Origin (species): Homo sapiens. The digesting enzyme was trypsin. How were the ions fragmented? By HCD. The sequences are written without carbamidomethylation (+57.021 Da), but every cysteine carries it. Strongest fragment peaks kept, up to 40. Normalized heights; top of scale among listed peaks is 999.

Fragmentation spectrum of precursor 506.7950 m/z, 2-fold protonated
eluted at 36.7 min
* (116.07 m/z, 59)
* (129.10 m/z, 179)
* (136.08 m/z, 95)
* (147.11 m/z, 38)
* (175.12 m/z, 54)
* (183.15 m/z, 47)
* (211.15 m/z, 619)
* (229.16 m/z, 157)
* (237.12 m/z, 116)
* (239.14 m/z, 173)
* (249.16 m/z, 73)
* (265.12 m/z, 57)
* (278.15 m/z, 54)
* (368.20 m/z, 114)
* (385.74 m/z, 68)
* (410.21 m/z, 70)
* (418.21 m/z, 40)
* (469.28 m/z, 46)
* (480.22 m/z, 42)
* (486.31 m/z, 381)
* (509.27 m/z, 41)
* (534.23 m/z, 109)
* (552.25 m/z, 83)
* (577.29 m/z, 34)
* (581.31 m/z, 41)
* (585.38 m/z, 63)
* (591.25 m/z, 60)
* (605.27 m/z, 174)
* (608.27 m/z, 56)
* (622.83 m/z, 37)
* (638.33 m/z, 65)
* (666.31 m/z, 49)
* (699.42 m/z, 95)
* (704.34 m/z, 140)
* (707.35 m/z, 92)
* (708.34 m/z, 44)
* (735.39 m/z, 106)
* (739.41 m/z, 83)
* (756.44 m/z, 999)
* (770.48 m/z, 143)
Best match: (+42.01)-TIGNVPITR (high)
PTMs: acetylation on the N-terminus
Share of listed intensity explained: 60%
Backbone bonds with an ion: 5 of 8
Fragment annotation:
* (116.07 m/z, 59) a_1
* (129.10 m/z, 179) unknown
* (136.08 m/z, 95) unknown
* (147.11 m/z, 38) unknown
* (175.12 m/z, 54) y_1
* (183.15 m/z, 47) internal PI-CO
* (211.15 m/z, 619) internal PI
* (229.16 m/z, 157) a_2
* (237.12 m/z, 116) unknown
* (239.14 m/z, 173) b_2-H2O
* (249.16 m/z, 73) unknown
* (265.12 m/z, 57) unknown
* (278.15 m/z, 54) unknown
* (368.20 m/z, 114) internal GNVP
* (385.74 m/z, 68) unknown
* (410.21 m/z, 70) b_4-H2O
* (418.21 m/z, 40) unknown
* (469.28 m/z, 46) y_4-NH3
* (480.22 m/z, 42) unknown
* (486.31 m/z, 381) y_4
* (509.27 m/z, 41) b_5-H2O
* (534.23 m/z, 109) unknown
* (552.25 m/z, 83) unknown
* (577.29 m/z, 34) unknown
* (581.31 m/z, 41) unknown
* (585.38 m/z, 63) y_5
* (591.25 m/z, 60) unknown
* (605.27 m/z, 174) unknown
* (608.27 m/z, 56) unknown
* (622.83 m/z, 37) unknown
* (638.33 m/z, 65) unknown
* (666.31 m/z, 49) unknown
* (699.42 m/z, 95) y_6
* (704.34 m/z, 140) unknown
* (707.35 m/z, 92) unknown
* (708.34 m/z, 44) unknown
* (735.39 m/z, 106) unknown
* (739.41 m/z, 83) y_7-NH3
* (756.44 m/z, 999) y_7
* (770.48 m/z, 143) unknown